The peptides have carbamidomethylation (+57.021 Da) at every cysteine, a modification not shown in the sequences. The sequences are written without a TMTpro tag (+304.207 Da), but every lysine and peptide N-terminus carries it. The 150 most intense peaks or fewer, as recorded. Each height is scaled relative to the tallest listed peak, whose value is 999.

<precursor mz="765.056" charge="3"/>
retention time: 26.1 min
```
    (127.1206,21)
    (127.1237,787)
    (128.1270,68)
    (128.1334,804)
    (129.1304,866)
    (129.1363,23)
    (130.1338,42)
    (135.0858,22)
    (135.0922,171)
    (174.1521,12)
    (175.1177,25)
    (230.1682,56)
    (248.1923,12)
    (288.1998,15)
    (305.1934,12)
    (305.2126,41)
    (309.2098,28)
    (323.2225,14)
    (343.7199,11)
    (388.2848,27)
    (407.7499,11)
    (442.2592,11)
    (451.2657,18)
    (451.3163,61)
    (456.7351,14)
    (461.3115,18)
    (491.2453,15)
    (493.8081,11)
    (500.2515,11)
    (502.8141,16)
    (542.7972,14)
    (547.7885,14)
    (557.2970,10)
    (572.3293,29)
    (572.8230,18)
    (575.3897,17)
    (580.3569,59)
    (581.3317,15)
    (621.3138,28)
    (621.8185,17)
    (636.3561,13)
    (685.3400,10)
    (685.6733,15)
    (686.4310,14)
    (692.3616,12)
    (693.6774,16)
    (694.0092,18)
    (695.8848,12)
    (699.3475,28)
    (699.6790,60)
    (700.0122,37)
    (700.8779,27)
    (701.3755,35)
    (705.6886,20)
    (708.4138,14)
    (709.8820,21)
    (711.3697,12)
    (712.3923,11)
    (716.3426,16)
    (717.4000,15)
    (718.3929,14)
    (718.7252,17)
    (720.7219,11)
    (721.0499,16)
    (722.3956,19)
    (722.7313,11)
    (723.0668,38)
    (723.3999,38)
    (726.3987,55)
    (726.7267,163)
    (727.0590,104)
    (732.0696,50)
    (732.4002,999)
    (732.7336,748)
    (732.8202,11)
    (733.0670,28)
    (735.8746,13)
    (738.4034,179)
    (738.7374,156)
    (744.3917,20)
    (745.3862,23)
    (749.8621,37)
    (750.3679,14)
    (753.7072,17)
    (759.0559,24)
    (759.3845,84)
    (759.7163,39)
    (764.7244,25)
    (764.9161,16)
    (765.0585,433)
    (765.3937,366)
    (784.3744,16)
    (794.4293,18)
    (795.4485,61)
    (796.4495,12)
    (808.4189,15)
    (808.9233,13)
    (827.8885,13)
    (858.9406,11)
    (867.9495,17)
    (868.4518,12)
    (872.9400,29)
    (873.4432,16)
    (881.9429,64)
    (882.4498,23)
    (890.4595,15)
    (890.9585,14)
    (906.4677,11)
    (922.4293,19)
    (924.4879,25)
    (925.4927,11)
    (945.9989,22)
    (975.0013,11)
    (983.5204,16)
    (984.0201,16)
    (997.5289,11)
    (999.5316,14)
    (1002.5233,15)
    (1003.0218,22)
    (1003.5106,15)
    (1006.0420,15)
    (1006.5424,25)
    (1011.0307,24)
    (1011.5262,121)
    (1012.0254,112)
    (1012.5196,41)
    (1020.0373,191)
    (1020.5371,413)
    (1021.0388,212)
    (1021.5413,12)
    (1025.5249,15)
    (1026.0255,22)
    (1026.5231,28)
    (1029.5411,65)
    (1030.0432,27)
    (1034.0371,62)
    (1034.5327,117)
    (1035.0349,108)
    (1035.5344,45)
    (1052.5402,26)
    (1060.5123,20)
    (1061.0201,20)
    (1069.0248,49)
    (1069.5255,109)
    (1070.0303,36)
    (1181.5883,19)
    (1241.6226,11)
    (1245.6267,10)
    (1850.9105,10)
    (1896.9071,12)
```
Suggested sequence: RRS(+79.97)QSIEQESQEK [0.99]
Bond coverage: 11 of 12
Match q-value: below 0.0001
Organism: Homo sapiens
Stretches of unproven order: S3-Q4
Fragment matches: 127.12 tag reporter, 127.12 tag reporter, 128.13 tag reporter, 128.13 tag reporter, 129.13 tag reporter, 129.14 tag reporter, 130.13 tag reporter, 305.21 whole tag, 309.21 b2++, 343.72 b3-H3PO4++, 407.75 b4-H3PO4++, 451.27 b5-H3PO4++, 451.32 y1, 456.74 b4++, 461.31 b1, 491.25 b5-H2O++, 500.25 b5++, 547.79 b6-H2O++, 572.33 b7-H3PO4++, 580.36 y2, 621.31 b7++, 621.82 b7++ M+1, 636.36 b8-H3PO4++, 685.34 b8++, 686.43 b3-H3PO4, 700.88 b9-H3PO4++, 701.38 b9-H3PO4++ M+1, 708.41 y3, 732.40 precursor-H3PO4+++, 732.73 precursor-H3PO4+++ M+1, 733.07 precursor-H3PO4+++ M+2, 744.39 b10-H3PO4++, 749.86 b9++, 750.37 b9++ M+1, 759.06 precursor-H2O+++, 759.38 precursor-NH3+++, 759.72 precursor-NH3+++ M+1, 765.06 precursor+++, 765.39 precursor+++ M+1, 784.37 b10-H2O++, 795.45 y4, 796.45 y4 M+1, 808.42 b11-H3PO4++, 808.92 b11-H3PO4++ M+1, 867.95 y12-H3PO4++, 868.45 y12-H3PO4++ M+1, 872.94 b12-H3PO4++, 873.44 b12-H3PO4++ M+1, 924.49 y5, 925.49 y5 M+1, 1034.53 y6-H2O, 1035.53 y6-H2O M+1, 1052.54 y6, 1181.59 y7, 1241.62 b7

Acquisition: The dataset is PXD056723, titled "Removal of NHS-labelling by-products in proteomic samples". The study's record names Homo sapiens and Bos taurus. Recorded for this sample: strain: Expi293; material: cell line tryptic peptides; treatment: pooled quench conditions; extract: phosphopeptide enriched (Zr IMAC); pooled channels: Tris, hydroxylamine, methylamine quench. Proteolytic enzyme: trypsin. Run on Orbitrap Ascend, fragmented with HCD.